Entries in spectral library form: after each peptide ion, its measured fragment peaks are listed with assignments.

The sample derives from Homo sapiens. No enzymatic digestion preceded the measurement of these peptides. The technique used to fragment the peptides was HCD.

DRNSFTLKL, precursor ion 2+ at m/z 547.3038
120.080  13% F immonium / 125.232  3% / 129.095  3% / 129.102  100% / 136.076  10% / 144.043  2% / 147.113  3% / 157.625  3%
165.787  3% / 180.238  3% / 182.643  2% / 219.189  3% / 220.161  3% / 242.187  5% y2-H2O+ / 243.170  7% y2-NH3+ / 255.109  3% b2-NH3+
260.196  19% y2+ / 272.137  5% b2+ / 272.788  3% / 288.132  3% / 296.646  6% / 361.168  5% b6++ / 396.957  3% / 400.019  3%
408.179  3% / 415.569  4% / 432.616  3% / 432.869  3% / 456.186  6% b4-NH3+ / 462.722  3% / 473.210  8% b4+ / 490.762  5%
494.958  3% / 505.150  3% / 516.222  3% / 538.790  5% parent-NH3++ / 541.641  3% / 577.949  3% / 592.288  6% a5+ / 620.276  16% b5+
658.731  4% / 677.298  12% / 691.402  5% y6-NH3+ / 693.327  20% a6+ / 694.341  8% / 703.321  18% b6-H2O+ / 703.430  3% / 721.323  32% b6+
790.389  4% / 806.415  52% a7+ / 834.410  20% b7+ / 851.439  7% / 852.459  4% / 892.880  3%
Estimated probability: 98%